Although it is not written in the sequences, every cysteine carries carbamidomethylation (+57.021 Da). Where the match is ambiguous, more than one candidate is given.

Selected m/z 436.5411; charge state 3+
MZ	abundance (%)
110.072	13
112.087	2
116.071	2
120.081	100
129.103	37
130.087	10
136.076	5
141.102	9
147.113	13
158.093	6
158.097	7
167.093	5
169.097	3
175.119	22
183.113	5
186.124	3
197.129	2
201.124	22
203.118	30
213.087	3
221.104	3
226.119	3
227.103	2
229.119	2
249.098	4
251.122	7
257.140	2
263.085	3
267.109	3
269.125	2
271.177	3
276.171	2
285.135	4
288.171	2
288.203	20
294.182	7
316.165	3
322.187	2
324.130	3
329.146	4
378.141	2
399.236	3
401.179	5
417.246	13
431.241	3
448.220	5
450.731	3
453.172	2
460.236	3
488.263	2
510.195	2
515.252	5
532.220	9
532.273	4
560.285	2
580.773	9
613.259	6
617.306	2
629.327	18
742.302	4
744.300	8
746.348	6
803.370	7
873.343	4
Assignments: 112.087 R-NH3 immonium; 120.081 F immonium; 158.093 y1-NH3; 175.119 y1; 213.087 int DP; 251.122 a2; 271.177 y2-NH3; 288.203 y2; 399.236 y3-H2O; 401.179 int ERD; 417.246 y3; 450.731 y7++; 515.252 y8++; 532.220 int MERD; 532.273 y4; 580.773 y9++; 629.327 y5
Potential peptides: {"FMERDPDELR": "firm"}
PTMs: none
Calculated mass: 1306.5976 Da
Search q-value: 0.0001

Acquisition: Species of origin: Mus musculus. AT2 cells isolated, proteins extracted by MPLEx, reduced, alkylated, trypsin digested, C18 desalted; nanoLC (70 cm C18) on Q Exactive HF-X, data-dependent HCD, label-free. Sample details: strain: C57BL/6J; material: isolated lung alveolar type 2 cells; genotype: wild type (WT/CreERT). The proteins were cleaved with trypsin. Fragmentation was carried out by HCD.